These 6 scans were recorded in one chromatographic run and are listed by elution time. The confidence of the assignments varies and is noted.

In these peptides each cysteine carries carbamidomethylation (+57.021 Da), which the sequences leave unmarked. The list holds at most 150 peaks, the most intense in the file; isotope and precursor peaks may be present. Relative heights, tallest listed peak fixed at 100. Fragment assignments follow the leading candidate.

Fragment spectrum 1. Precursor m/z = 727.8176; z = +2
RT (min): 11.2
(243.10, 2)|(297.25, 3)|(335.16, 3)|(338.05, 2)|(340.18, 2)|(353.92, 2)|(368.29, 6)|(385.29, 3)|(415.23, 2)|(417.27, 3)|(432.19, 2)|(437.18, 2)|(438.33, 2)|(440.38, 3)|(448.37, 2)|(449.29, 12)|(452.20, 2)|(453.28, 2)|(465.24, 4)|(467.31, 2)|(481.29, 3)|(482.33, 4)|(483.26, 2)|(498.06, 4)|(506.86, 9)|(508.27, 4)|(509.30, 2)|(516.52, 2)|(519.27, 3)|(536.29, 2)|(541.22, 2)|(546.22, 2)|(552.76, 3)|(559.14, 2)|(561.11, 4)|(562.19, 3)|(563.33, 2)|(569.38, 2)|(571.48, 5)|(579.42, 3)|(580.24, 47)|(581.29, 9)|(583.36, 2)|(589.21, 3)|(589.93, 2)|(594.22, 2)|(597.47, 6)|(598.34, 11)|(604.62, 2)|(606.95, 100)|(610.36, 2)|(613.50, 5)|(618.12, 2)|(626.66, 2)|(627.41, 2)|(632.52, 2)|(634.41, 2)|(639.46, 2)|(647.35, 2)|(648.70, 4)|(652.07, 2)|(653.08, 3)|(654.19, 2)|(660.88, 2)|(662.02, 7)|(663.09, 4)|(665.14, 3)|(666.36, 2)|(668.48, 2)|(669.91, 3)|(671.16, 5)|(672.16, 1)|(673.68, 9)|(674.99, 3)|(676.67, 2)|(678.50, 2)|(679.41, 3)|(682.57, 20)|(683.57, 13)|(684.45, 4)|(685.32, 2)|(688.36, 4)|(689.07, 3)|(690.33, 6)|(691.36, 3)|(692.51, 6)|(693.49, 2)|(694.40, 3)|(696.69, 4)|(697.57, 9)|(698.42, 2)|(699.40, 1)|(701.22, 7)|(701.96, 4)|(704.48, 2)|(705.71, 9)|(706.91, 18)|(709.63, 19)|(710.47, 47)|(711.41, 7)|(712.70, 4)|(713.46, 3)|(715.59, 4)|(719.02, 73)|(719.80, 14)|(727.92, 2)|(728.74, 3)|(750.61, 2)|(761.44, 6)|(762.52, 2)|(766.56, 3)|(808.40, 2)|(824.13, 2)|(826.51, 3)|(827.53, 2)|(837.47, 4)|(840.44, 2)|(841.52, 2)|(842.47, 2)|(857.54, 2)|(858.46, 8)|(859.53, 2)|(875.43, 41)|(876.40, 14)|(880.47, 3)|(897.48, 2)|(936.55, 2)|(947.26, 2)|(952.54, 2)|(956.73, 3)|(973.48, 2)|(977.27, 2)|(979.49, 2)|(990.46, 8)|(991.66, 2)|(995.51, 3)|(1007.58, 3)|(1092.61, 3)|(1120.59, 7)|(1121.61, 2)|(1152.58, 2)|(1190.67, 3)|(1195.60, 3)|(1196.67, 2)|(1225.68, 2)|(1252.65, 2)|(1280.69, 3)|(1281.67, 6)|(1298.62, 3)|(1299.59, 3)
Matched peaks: 335.16: y(2), 519.27: y(4), 647.35: y(5), 761.44: y(7), 875.43: y(8), 606.95: y(11)++, 243.10: b(2), 465.24: b(4), 580.24: b(5), 694.40: b(6), 1120.59: b(11), 719.02: prec-H2O++, 581.29: b(5) 13C, 762.52: y(7) 13C, 876.40: y(8) 13C, 1121.61: b(11) 13C
Likeliest peptide: IEAEDNGGQAICR with a sodium ion in place of a proton (+21.982 Da); the site is not settled
Conf.: 0.90
Protein: RNA editing associated helicase 2 (REH2, Q581T1); Residues: 669-681; Organism: Trypanosoma brucei

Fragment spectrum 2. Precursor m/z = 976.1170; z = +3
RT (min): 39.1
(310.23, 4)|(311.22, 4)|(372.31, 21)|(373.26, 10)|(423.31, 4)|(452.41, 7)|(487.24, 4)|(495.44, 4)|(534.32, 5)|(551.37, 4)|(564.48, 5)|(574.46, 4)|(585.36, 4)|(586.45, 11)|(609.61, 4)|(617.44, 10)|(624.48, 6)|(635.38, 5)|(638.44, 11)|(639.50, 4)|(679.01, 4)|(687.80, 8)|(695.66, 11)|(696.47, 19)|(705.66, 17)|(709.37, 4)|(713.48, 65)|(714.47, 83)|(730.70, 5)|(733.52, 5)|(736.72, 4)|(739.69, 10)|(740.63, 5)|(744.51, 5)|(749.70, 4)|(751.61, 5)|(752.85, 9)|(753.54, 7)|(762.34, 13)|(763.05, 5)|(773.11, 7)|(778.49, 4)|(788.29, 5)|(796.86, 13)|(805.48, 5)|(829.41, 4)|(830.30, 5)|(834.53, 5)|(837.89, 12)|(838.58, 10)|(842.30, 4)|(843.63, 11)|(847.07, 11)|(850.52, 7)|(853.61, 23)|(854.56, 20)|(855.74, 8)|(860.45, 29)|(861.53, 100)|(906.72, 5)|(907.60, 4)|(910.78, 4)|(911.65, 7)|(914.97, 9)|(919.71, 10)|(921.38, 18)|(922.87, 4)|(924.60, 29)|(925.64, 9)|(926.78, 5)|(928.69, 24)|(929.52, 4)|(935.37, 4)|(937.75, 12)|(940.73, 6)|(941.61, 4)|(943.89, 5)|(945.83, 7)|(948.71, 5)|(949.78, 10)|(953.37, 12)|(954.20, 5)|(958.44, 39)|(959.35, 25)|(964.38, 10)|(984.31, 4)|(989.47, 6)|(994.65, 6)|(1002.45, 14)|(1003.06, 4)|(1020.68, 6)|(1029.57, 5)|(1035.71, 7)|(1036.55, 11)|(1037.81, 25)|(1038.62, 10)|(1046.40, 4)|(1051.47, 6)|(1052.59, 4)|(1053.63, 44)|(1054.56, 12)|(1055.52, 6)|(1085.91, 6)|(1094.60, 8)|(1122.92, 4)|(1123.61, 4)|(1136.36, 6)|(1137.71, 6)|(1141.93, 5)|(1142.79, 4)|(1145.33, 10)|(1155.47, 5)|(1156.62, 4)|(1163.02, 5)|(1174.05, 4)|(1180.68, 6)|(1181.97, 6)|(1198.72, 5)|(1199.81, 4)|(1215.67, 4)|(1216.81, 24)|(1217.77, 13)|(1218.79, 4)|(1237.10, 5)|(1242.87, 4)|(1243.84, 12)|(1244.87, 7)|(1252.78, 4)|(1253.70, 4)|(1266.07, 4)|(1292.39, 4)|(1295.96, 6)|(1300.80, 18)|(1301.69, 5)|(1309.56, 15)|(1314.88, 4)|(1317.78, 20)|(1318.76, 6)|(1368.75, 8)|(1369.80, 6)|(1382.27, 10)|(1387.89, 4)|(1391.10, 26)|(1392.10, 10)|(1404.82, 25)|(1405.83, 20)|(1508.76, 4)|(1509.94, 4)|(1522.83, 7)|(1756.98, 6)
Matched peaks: 310.23: y(2), 423.31: y(3), 551.37: y(4), 638.44: y(5), 853.61: y(7), 924.60: y(8), 1053.63: y(9), 1216.81: y(10), 1317.78: y(11), 1404.82: y(12), 564.48: b(5), 635.38: b(6), 850.52: b(8), 1036.55: b(10), 1180.68: b(12), 705.66: b(14)++, 1522.83: b(15), 762.34: b(15)++, 805.48: b(16)++, 1037.81: b(20)++, 1094.60: b(21)++, 1145.33: b(22)++, 1252.78: b(24)++, 1309.56: b(25)++, 1391.10: b(26)++, 1198.72: y(10)-H2O, 617.44: b(6)-H2O, 696.47: b(14)-H2O++, 847.07: b(17)-H2O++, 928.69: b(18)-H2O++, 1243.84: b(24)-H2O++, 639.50: y(5) 13C, 925.64: y(8) 13C, 1054.56: y(9) 13C, 1199.81: y(10)-H2O 13C, 1217.77: y(10) 13C, 1318.76: y(11) 13C, 1405.83: y(12) 13C
Likeliest peptide: PHSLEATNADGSNDLSTYEANTSQLYK
Conf.: 0.99
PTMs: none; Monoisotopic mass: 2925.3264 Da; Backbone bonds with an ion: 18 of 26; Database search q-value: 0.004; Protein: Uncharacterized protein (Tb08.5H5.480, Q57UJ2); Residues: 122-148; Organism: Trypanosoma brucei

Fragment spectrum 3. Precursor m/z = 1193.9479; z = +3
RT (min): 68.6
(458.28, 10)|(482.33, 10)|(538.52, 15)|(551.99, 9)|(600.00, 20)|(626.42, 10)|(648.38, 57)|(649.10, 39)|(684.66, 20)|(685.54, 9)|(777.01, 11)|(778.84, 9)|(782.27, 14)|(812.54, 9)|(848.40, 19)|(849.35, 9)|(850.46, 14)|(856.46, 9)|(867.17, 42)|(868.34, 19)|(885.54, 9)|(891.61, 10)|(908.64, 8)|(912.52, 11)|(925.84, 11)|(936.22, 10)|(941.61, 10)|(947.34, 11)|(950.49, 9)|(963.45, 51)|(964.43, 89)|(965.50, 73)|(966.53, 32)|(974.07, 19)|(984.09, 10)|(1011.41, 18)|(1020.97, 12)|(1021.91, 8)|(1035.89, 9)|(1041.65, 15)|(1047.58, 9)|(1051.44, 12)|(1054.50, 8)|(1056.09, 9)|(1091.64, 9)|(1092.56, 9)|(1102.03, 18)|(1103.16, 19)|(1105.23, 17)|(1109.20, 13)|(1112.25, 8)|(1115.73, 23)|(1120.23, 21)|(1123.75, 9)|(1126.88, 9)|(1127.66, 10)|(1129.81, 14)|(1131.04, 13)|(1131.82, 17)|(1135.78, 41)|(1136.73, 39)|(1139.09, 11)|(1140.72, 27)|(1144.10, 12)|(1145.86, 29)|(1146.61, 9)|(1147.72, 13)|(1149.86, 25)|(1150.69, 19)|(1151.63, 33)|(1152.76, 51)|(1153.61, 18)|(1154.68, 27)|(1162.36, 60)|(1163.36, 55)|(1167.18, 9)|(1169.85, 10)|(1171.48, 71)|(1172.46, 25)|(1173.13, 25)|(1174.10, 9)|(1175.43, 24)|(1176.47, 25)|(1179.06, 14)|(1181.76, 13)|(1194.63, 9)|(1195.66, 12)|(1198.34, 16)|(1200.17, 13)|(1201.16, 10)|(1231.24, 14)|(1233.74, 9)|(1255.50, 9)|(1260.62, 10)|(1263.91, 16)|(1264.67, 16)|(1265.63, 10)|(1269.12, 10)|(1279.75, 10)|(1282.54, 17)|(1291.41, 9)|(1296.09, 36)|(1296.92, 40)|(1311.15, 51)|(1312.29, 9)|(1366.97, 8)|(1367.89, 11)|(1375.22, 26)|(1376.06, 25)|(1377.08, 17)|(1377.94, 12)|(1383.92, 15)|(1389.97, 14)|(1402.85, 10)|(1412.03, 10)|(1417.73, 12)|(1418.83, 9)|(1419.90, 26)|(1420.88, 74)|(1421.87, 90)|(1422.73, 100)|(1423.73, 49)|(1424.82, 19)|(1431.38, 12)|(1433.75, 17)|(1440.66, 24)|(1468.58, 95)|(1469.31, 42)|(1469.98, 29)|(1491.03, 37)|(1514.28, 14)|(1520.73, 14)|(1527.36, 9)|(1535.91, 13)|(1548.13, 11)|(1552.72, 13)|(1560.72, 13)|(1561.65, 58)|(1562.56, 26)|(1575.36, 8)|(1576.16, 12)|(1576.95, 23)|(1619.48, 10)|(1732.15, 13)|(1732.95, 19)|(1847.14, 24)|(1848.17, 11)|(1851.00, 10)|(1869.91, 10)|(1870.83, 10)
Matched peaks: 482.33: y(4), 974.07: y(16)++, 1129.81: y(19)++, 1198.34: y(20)++, 1433.75: y(25)++, 1491.03: y(26)++, 867.17: b(18)++, 1264.67: b(24)++, 1291.41: y(22)++ or b(25)-H2O++, 1732.95: y(14) or b(18)
Likeliest peptide: TATGVGLNLTAAN(+0.98)HVLVVDPWWNPAIEEQAVHR
Conf.: 0.50
Could also be: TATGVGLN(+0.98)LTAANHVLVVDPWWNPAIEEQAVHR (prob. 0.10); TATGVGLNLTAANHVLVVDPWWN(+0.98)PAIEEQAVHR (prob. 0.05); none of these (prob. 0.35)

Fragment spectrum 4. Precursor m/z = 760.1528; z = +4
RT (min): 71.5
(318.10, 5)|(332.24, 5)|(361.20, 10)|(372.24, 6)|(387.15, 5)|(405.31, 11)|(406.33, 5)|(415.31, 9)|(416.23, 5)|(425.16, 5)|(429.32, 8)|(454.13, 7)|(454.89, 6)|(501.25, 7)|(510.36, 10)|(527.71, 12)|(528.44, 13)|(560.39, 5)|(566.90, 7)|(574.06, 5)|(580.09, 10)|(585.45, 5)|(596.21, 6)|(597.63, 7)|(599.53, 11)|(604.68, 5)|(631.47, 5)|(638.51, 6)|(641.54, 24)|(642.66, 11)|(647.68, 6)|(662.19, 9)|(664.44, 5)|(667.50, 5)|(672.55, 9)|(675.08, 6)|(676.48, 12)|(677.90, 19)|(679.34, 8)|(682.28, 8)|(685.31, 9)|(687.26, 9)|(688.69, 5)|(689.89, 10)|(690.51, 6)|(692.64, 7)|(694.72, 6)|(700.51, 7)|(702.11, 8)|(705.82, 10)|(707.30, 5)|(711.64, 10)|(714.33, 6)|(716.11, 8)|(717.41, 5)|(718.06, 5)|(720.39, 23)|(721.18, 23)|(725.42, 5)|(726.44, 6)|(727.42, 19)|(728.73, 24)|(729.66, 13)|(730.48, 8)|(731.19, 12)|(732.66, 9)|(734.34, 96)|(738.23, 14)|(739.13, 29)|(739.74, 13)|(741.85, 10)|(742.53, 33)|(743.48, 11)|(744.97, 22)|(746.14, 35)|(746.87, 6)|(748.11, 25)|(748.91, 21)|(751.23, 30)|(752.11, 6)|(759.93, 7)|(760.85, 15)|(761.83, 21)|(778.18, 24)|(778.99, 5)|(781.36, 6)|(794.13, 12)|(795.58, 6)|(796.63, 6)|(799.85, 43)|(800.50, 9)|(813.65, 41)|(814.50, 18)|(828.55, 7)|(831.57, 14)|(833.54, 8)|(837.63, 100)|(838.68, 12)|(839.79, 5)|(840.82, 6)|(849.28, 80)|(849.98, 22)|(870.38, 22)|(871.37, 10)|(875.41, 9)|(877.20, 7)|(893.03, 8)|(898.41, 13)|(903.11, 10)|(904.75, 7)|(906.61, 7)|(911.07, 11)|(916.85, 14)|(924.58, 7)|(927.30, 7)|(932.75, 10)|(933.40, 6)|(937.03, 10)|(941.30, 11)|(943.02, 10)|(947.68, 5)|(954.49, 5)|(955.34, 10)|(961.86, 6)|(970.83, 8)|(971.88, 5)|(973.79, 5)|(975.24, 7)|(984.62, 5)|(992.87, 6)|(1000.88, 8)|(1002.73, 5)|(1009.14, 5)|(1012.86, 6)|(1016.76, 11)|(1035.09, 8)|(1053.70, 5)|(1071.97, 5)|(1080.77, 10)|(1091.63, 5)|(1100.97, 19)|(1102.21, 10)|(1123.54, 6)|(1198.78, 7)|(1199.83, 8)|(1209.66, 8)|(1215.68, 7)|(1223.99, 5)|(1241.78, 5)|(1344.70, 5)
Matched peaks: 672.55: y(6), 405.31: y(7)++, 1053.70: y(9), 813.65: y(14)++, 849.28: y(15)++, 898.41: y(16)++, 599.53: y(16)+++, 970.83: y(18)++, 734.34: y(20)+++, 799.85: y(22)+++, 870.38: y(24)+++, 429.32: b(4), 528.44: b(5), 837.63: b(8), 1241.78: b(12), 741.85: b(15)++, 510.36: b(5)-H2O, 720.39: b(7)-H2O, 641.54: b(6) or y(18)-H2O+++, 838.68: b(8) 13C
Likeliest peptide: ITDVVLPVPYGSVAANNCLFPHLSPLDK at M+1
Conf.: 0.90
Could also be: ITDVVLPVPYGSVAAN(+0.98)NCLFPHLSPLDK (prob. 0.05)
PTMs: only the fixed ones; Monoisotopic mass: 3035.5790 Da; Backbone bonds with an ion: 12 of 27; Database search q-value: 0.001; Protein: TRUD domain-containing protein (Tb11.02.3800, Q385G9); Residues: 447-474; Organism: Trypanosoma brucei

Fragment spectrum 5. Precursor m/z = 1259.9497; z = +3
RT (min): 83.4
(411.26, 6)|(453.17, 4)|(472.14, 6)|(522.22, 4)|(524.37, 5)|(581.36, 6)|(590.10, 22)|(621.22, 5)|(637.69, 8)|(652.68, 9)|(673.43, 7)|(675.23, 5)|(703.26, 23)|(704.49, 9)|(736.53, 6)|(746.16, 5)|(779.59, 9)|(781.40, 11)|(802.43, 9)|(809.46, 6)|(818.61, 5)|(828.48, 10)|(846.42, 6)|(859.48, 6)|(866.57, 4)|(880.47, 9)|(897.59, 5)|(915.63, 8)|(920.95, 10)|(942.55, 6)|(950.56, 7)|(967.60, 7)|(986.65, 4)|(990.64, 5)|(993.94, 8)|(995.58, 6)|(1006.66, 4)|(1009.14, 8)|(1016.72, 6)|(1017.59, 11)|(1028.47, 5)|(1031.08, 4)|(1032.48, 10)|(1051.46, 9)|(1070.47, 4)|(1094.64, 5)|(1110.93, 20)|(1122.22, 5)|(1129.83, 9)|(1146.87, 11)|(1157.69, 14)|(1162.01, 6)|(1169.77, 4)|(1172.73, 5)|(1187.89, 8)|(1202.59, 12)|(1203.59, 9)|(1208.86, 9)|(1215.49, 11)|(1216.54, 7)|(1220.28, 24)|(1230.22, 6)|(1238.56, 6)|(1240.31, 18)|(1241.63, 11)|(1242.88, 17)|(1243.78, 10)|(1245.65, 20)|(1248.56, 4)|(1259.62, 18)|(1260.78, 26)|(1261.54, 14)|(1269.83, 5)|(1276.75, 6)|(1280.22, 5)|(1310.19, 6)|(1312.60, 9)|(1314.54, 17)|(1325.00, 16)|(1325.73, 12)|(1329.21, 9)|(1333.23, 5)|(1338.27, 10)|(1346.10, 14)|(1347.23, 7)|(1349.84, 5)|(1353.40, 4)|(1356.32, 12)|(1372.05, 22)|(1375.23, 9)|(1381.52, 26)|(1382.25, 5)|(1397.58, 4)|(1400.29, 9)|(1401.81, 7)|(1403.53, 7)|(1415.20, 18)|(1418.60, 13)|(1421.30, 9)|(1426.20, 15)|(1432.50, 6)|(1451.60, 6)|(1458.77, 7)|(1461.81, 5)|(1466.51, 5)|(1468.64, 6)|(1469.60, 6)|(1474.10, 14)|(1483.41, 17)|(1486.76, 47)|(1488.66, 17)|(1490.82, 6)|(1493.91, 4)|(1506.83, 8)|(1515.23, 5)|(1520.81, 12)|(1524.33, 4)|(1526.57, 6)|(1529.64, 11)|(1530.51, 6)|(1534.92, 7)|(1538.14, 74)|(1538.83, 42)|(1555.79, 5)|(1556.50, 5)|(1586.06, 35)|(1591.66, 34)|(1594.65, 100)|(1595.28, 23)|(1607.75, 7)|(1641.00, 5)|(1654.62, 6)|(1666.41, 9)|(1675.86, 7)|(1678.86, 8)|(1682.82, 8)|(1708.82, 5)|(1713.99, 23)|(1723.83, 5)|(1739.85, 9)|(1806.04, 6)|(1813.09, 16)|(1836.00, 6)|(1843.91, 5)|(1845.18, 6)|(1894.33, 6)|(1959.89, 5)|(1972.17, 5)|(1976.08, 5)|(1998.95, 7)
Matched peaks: 590.10: y(5), 703.26: y(6), 802.43: y(7), 1129.83: y(10), 1242.88: y(11), 942.55: y(17)++, 1998.95: y(18), 1591.66: b(15), 1678.86: b(16), 1325.00: b(25)++, 1381.52: b(26)++, 1488.66: b(28)++, 1538.14: b(29)++, 1594.65: b(30)++, 1312.60: b(13)-NH3, 1586.06: b(30)-H2O++ or b(30)-NH3++, 1243.78: y(11) 13C
Likeliest peptide: VALEALEACEAN(+0.98)GFDSTDTMHNSALITLVIPGFNR
Conf.: 0.25
Could also be: VALEALEACEANGFDSTDTMHNSALITLVIPGFNR at M+1 (prob. 0.05); none of these (prob. 0.70)

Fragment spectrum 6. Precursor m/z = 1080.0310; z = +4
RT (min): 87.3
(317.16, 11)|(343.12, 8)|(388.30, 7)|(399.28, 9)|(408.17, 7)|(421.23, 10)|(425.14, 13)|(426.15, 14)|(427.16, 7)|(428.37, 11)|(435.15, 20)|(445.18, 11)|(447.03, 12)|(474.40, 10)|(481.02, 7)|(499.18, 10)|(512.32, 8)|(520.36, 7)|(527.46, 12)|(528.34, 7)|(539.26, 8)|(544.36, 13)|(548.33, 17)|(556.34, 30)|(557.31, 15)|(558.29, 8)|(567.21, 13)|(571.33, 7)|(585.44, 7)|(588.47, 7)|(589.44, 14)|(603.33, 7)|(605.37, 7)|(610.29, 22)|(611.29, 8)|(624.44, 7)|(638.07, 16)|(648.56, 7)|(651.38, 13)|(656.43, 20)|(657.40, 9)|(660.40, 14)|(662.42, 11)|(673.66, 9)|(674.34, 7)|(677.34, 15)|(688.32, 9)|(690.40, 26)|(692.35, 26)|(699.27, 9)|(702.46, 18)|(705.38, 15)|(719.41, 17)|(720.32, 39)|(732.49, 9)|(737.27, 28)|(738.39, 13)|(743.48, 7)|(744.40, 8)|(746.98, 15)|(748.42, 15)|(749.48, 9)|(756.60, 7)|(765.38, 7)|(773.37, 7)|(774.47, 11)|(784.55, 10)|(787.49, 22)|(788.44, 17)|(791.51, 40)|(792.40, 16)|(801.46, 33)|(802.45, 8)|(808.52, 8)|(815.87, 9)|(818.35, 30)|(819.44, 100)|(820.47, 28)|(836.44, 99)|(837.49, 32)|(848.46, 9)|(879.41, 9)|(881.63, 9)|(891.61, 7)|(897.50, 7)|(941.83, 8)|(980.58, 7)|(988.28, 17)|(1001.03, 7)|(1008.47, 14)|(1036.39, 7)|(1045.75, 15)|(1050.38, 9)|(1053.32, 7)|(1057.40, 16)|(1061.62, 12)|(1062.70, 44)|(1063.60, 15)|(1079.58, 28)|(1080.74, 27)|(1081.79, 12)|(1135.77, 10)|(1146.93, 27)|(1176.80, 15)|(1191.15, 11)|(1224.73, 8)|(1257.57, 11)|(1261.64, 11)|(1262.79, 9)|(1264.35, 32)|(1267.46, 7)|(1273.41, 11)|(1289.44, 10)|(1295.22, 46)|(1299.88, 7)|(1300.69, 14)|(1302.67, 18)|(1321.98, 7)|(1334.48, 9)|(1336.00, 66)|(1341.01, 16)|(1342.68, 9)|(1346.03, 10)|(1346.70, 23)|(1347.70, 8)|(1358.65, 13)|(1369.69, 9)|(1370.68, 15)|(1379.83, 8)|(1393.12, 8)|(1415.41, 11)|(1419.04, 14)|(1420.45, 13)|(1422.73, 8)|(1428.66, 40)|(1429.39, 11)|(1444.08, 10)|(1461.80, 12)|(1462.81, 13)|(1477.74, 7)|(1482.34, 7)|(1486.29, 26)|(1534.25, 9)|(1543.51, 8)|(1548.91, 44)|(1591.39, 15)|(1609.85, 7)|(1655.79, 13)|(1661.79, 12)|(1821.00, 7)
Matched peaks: 435.15: y(3), 548.33: y(4), 677.34: y(5), 748.42: y(6), 879.41: y(7), 1008.47: y(8), 1346.70: y(11), 1461.80: y(12), 773.37: y(21)+++, 1609.85: y(29)++, 571.33: b(6), 1261.64: b(12), 1358.65: b(13), 1264.35: b(24)++, 1299.88: b(25)++, 1428.66: b(28)++, 1534.25: b(30)++, 1262.79: b(12) 13C, 1347.70: y(11) 13C, 1462.81: y(12) 13C
Likeliest peptide: AALAEDVSHGFYPLLVCGVFGSHVAASVDPLQEMAELCQK at M+1
Conf.: 0.90
PTMs: only the fixed ones; Monoisotopic mass: 4315.0752 Da; Backbone bonds with an ion: 16 of 39; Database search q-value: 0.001; Protein: Tyrosine decarboxylase (Tb08.26E13.360, Q57X14); Residues: 281-320; Organism: Trypanosoma brucei

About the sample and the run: The specimen is from Trypanosoma brucei brucei TREU927. Conditions of this sample: strain: TREU927; material: affinity-purified mitoribosomal small subunit assembly intermediate. Enzyme used for proteolysis: trypsin. Analysis was carried out on LTQ Orbitrap Elite. Expect fragment mass errors of up to 0.5 m/z.